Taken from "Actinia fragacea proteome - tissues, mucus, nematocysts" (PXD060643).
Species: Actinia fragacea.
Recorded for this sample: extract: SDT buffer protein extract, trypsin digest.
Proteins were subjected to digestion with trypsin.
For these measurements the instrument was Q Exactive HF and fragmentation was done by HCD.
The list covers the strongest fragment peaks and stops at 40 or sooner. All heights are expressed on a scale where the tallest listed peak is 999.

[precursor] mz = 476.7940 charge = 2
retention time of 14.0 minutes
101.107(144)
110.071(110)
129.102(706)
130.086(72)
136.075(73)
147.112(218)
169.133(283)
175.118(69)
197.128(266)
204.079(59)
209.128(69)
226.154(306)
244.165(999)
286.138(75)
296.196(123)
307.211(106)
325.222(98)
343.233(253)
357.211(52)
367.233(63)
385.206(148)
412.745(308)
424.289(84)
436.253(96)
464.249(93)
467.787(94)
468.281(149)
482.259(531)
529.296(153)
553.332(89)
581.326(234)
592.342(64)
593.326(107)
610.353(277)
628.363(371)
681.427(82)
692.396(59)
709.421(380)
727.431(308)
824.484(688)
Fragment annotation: 147.112 y1 +K, 244.165 y2 +P, 343.233 y3 +V, 529.296 y5 +AD, 628.363 y6 +V, 727.431 y7 +V, 824.484 y8 +P, 412.745 y8^2, 226.154 b2 +KP, 325.222 b3 +V, 424.289 b4 +V, 610.353 b6 +AD, 709.421 b7 +V, 129.102 y1-H2O, 130.086 y1-NH3, 209.128 b2-NH3, 307.211 b3-H2O, 592.342 b6-H2O, 593.326 b6-NH3, 692.396 b7-NH3, 101.107 a1, 681.427 a7, 467.787 parent-H2O^2, 468.281 parent-NH3^2, 169.133 internal-PV-CO, 197.128 internal-PV, 286.138 internal-VAD, 296.196 internal-PVV, 367.233 internal-PVVA, 385.206 internal-VVAD, 482.259 internal-PVVAD, 581.326 internal-PVVADV
Call: KPVVADVPK
Certainty: high
Not ruled out: none
PTMs: none; Elemental formula: C44H77N11O12; Mass error: -2.0 ppm; Intensity explained: 92%; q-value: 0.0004; From protein: Uncharacterized protein LOC116307204 isoform X1 (LOC116307204, A0A6P8J5M8); Precursor neutral mass: 951.573 Da; Order not fixed by the main ion series: A5-D6